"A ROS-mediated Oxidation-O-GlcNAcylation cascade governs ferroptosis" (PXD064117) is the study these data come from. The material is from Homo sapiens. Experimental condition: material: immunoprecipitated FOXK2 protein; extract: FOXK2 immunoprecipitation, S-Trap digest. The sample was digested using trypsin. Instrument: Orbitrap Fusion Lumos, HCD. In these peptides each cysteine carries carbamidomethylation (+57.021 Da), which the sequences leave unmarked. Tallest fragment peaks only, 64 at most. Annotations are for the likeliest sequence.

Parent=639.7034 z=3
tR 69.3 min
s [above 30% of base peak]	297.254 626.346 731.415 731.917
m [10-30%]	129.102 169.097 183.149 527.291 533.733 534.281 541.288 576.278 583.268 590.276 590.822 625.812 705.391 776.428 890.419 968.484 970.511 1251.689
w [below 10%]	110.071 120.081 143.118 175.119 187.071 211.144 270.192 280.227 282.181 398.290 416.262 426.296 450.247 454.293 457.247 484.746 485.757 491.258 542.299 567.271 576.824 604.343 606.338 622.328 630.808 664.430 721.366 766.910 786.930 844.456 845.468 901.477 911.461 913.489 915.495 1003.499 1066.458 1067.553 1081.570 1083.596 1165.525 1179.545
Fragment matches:
175.119,y1
491.258,y5
604.343,y6
705.391,y7
776.428,y8
913.489,y9
457.247,y9 2+
970.511,y10
485.757,y10 2+
1083.596,y11
542.299,y11 2+
1251.689,y13
626.346,y13 2+
731.415,y15 2+
845.468,y17 2+
786.930,y16-H2O 2+
211.144,b2-NH3
282.181,int IPA
110.071,immonium H
731.917,y15 2+ isotope
Putative peptide: VKVEPIPAIGHATLGTASR
Match confidence: near certain, 99%
Competing matches: none found
PTMs: none; Monoisotopic mass: 1916.0843 Da; Cleavages seen: 11 of 18; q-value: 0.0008; Protein: Forkhead box protein K2 (FOXK2, Q01167); Residues: 526-544; Organism: Homo sapiens; Observed mass: 1916.088 Da; Order taken from the database: V1-K2, V3-E4, P5-I6, P7-A8, G15-S18